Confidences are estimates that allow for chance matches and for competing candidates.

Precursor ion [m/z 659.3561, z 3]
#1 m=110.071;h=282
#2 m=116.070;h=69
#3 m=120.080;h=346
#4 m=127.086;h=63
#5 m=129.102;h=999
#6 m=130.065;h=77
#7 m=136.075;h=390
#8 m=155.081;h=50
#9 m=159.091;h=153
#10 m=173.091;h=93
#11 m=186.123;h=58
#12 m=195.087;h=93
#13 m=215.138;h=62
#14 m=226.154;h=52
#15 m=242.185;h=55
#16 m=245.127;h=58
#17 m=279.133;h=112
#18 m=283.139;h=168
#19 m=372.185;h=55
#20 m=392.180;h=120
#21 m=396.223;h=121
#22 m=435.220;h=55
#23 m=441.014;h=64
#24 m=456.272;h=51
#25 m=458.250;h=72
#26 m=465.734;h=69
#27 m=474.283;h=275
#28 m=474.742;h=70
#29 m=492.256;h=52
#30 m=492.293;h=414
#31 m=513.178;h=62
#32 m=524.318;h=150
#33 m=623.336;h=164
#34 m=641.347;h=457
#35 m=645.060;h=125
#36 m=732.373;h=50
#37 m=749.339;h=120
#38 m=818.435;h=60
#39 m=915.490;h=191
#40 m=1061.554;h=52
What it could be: {"AGKDDYVKALPGQLKPFE": 0.90}
PTMs: none; Formula: C91H142N22O27; Calculated mass: 1975.0415 Da; Mass error: +2.5 ppm; Explained intensity: 33%; Bonds covered: 6 of 17; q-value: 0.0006; From protein: Glutathione S-transferase P (GSTP1, P09211); Residues: 114-131; Measured neutral mass: 1975.046 Da
Labelled peaks: 120.080: b3-H2O++, 136.075: imm Y, 283.139: int. PGQ, 372.185: b4, 392.180: y3, 396.223: int. LPGQ, 458.250: y8++, 465.734: b9-H2O++, 474.742: b9++, 524.318: int. PGQLK, 749.339: b7, 818.435: y7, 915.490: y8, 1061.554: b10

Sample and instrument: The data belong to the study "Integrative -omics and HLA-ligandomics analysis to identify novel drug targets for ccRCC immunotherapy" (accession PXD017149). Origin (species): Homo sapiens. The sample: material: tumor tissue; clinical group: clear cell renal cell carcinoma; extract: HLA class II peptides (Tü39 and L243 immunoprecipitation). No protease was added before measurement. Fragment spectra were generated by HCD and measured on LTQ Orbitrap.